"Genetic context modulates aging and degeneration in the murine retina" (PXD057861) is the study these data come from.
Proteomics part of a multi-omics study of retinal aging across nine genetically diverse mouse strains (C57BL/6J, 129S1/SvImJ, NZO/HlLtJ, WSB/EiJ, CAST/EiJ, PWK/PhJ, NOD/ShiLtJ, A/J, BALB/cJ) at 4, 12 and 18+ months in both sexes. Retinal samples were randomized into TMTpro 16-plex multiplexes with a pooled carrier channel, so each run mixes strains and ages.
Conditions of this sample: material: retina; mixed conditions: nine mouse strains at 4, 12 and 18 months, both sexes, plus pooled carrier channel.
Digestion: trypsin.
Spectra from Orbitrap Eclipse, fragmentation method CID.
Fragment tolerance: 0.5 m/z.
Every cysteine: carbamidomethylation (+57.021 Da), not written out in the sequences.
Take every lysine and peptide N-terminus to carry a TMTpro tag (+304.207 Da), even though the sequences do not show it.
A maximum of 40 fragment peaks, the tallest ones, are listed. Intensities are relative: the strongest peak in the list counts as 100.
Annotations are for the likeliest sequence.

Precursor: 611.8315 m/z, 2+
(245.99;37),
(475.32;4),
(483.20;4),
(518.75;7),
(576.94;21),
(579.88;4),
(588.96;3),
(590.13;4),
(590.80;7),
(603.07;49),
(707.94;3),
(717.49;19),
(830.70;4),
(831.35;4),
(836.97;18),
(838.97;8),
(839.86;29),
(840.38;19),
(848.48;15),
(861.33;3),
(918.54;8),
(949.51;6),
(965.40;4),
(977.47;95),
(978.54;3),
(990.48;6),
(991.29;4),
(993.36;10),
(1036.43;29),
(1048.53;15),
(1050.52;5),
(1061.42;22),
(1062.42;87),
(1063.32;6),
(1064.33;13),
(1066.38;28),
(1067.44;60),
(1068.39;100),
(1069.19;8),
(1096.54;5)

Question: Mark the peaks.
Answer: 245.99 = y2 +AR, 861.33 = y7, 475.32 = b2 +GL, 717.49 = b4 +QN, 848.48 = b5 +M, 977.47 = b6 +E, 1048.53 = b7 +A, 831.35 = b5-NH3, 949.51 = a6, 603.07 = parent-H2O++, 978.54 = b6 isotope

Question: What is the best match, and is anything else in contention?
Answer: GLQNMEAR - 0.99